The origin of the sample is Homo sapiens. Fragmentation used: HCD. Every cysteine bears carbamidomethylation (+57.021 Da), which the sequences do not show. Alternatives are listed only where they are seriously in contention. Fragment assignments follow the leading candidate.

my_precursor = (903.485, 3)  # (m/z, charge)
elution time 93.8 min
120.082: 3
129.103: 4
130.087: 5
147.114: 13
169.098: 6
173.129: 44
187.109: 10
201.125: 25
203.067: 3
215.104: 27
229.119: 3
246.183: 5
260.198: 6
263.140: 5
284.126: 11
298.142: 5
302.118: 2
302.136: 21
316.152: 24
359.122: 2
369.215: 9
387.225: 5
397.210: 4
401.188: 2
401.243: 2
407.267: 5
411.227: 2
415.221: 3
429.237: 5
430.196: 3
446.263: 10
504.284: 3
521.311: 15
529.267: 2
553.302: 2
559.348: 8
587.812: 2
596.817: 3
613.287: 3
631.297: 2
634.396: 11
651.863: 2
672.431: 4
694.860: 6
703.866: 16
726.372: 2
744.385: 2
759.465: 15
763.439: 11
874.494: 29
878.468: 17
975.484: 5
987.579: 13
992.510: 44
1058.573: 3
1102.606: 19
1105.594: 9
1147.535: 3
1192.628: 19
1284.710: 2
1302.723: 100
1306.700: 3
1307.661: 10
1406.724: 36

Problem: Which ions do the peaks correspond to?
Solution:
1302.723	b11
992.510	y8
173.129	internal SL-CO
1406.724	y12
215.104	internal VD
201.125	internal SL
316.152	internal DSL
302.136	internal VDS
1102.606	y19²⁺
1192.628	y10
878.468	y7
703.866	y12²⁺
521.311	y4
147.114	y1
284.126	internal VDS-H2O
634.396	y5
763.439	y6
1307.661	y11
187.109	internal VD-CO
1105.594	y9
694.860	y12-H2O²⁺
260.198	y2
407.267	y3
130.087	y1-NH3
975.484	y8-NH3
298.142	internal DSL-H2O
129.103	y1-H2O
229.119	internal VE
203.067	internal DS
120.082	immonium F
596.817	y10²⁺
430.196	internal DSLN
415.221	internal VDSL
504.284	y4-NH3
587.812	b10²⁺
359.122	internal NDE
651.863	b11²⁺
1284.710	b11-H2O
553.302	y9²⁺

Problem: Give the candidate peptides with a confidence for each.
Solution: [Carbamyl]-AYLNKVELEAKVDSLNDEINFLK - near certain, 99%

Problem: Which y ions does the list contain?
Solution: y1, y2, y3, y4, y5, y6, y7, y8, y9, y10, y11, y12 and y19.

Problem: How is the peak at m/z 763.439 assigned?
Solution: The peak at m/z 763.439 is assigned to y6, which represents the last 6 residues (EINFLK), charge 1+.

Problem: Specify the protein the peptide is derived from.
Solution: Keratin, type II cytoskeletal 4 (KRT4, P19013), residues 251 to 273.

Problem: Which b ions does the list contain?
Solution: b10 and b11.